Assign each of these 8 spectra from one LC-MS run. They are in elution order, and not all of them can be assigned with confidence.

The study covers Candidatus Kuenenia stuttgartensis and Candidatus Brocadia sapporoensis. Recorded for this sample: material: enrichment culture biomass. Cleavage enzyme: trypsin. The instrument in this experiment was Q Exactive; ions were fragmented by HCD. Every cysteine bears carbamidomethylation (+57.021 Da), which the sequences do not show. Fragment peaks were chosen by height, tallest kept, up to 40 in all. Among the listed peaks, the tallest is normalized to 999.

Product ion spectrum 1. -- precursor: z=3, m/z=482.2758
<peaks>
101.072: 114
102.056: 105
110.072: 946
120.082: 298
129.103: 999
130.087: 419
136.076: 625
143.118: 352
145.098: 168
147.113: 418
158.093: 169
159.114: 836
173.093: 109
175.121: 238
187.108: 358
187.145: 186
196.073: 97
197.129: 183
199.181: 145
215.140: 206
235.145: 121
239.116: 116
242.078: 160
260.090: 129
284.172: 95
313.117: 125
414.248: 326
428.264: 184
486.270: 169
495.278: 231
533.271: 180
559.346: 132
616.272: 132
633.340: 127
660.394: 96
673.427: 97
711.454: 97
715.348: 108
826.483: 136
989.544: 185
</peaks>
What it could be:
  (+42.01)-KVSVYDTHVVKK | fair
  K(+42.01)VSVYDTHVVKK | speculative
Peak labels for the first candidate: {"147.113": "y1", "711.454": "y6", "826.483": "y7", "989.544": "y8", "495.278": "y8(2+)", "129.103": "y1-18", "130.087": "y1-17", "486.270": "y8-18(2+)", "143.118": "a1", "110.072": "imm(H)", "136.076": "imm(Y)"}

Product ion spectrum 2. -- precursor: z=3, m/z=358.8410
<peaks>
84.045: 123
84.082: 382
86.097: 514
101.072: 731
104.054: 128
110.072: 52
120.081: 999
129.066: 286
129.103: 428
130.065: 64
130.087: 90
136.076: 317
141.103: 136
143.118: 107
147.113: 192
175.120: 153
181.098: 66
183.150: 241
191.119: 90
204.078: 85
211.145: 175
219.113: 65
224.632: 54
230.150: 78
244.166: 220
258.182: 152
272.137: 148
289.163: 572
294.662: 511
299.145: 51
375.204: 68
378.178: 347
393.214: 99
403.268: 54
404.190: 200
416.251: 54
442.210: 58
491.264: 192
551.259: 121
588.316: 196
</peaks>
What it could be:
  TKYMFDNR | firm
Peak labels: {"175.120": "y1", "289.163": "y2", "404.190": "y3", "551.259": "y4", "230.150": "b2", "393.214": "b3", "272.137": "y2-17", "375.204": "b3-18", "84.082": "imm(K-17)", "104.054": "imm(M)", "120.081": "imm(F)", "136.076": "imm(Y)"}

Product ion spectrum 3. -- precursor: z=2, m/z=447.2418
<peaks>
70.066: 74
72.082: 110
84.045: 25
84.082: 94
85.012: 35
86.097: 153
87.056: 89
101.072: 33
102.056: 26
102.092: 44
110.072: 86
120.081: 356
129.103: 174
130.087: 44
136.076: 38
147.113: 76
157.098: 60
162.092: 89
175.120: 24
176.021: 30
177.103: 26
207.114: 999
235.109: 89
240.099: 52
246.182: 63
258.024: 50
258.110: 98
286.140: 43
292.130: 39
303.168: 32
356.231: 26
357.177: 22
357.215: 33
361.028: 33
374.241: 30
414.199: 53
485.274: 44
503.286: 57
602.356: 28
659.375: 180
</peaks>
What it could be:
  SFGVEQVK | firm
Peak labels: {"147.113": "y1", "246.182": "y2", "374.241": "y3", "503.286": "y4", "602.356": "y5", "659.375": "y6", "235.109": "b2", "292.130": "b3", "129.103": "y1-18", "130.087": "y1-17", "356.231": "y3-18", "357.215": "y3-17", "485.274": "y4-18", "207.114": "a2", "157.098": "internal GV", "240.099": "internal EQ-18", "258.110": "internal EQ", "286.140": "internal GVE", "357.177": "internal VEQ", "414.199": "internal GVEQ", "72.082": "imm(V)", "84.045": "imm(E-18)", "84.082": "imm(K-17)", "101.072": "imm(Q)", "102.056": "imm(E)", "120.081": "imm(F)"}

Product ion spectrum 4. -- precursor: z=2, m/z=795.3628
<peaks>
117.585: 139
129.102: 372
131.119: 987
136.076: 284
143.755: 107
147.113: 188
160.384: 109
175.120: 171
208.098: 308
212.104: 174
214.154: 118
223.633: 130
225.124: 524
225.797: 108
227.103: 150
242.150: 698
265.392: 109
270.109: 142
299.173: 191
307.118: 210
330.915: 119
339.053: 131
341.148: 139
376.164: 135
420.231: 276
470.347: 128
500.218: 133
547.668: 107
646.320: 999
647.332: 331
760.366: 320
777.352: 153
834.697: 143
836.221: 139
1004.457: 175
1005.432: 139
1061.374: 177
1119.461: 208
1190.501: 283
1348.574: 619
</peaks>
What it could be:
  LQGTADEDNPECLK | firm
Peak labels: {"147.113": "y1", "420.231": "y3", "646.320": "y5", "760.366": "y6", "1119.461": "y9", "1190.501": "y10", "1348.574": "y12", "242.150": "b2", "299.173": "b3", "129.102": "y1-18", "225.124": "b2-17", "214.154": "a2", "212.104": "internal NP", "227.103": "internal PE", "341.148": "internal NPE", "500.218": "internal PECL"}

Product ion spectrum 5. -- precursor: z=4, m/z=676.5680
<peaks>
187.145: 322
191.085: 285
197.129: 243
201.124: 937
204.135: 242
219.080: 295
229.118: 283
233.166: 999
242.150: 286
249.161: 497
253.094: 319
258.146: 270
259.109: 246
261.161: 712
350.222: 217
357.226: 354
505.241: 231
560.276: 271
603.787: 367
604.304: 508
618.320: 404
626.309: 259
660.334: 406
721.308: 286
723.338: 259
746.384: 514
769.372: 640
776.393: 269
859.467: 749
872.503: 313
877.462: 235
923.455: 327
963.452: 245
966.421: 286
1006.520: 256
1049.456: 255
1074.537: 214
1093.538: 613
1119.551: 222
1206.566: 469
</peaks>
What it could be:
  LVHDEENETVSMLSGVNKNDESEK | good
Peak labels: {"721.308": "y6", "963.452": "y8", "1119.551": "y10", "560.276": "y10(2+)", "1206.566": "y11", "603.787": "y11(2+)", "660.334": "y12(2+)", "769.372": "y14(2+)", "350.222": "b3", "723.338": "b6", "966.421": "b8", "258.146": "y2-18", "1049.456": "b9-18"}

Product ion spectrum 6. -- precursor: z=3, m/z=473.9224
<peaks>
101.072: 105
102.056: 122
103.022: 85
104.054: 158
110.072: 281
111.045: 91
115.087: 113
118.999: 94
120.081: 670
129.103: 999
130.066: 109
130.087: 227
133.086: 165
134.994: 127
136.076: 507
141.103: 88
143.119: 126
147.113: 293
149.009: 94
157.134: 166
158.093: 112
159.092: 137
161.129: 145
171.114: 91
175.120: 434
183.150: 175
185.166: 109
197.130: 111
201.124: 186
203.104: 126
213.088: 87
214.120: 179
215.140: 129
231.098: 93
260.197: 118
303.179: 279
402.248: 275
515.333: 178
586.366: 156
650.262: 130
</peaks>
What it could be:
  KAMM(+15.99)GDIAALVGAR | tentative
  KAM(+15.99)MGDIAALVGAR | tentative
Peak labels for the first candidate: {"175.120": "y1", "303.179": "y3", "402.248": "y4", "515.333": "y5", "586.366": "y6", "650.262": "b6", "158.093": "y1-17", "231.098": "b4-17(2+)", "104.054": "imm(M)"}

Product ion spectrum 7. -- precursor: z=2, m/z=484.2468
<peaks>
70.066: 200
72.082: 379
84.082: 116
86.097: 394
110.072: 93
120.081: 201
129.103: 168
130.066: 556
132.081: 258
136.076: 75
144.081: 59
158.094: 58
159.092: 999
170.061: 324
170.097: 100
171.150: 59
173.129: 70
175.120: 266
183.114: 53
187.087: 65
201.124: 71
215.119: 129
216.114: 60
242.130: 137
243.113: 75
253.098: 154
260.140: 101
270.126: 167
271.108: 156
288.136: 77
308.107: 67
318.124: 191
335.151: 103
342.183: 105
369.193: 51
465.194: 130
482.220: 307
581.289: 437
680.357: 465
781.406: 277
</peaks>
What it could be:
  WTVVFCR | firm
Peak labels: {"175.120": "y1", "335.151": "y2", "482.220": "y3", "581.289": "y4", "680.357": "y5", "781.406": "y6", "288.136": "b2", "158.094": "y1-17", "318.124": "y2-17", "465.194": "y3-17", "270.126": "b2-18", "369.193": "b3-18", "260.140": "a2", "173.129": "internal TV-28", "183.114": "internal TV-18", "201.124": "internal TV", "308.107": "internal FC", "72.082": "imm(V)", "120.081": "imm(F)", "159.092": "imm(W)"}

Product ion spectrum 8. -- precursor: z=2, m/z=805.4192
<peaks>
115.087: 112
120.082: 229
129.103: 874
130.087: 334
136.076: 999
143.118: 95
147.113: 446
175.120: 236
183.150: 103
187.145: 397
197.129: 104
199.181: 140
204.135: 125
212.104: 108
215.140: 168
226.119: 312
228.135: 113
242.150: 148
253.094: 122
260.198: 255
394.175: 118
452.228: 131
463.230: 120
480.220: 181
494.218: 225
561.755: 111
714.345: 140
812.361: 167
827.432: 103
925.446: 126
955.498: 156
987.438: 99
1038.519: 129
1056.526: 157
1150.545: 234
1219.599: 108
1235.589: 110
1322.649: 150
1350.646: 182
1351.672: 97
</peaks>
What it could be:
  IRGEEELQTYMLK | firm
Peak labels: {"147.113": "y1", "260.198": "y2", "714.345": "b6", "827.432": "b7", "955.498": "b8", "1056.526": "b9", "1219.599": "b10", "1350.646": "b11", "129.103": "y1-18", "130.087": "y1-17", "1322.649": "y11-18", "1038.519": "b9-18", "136.076": "imm(Y)"}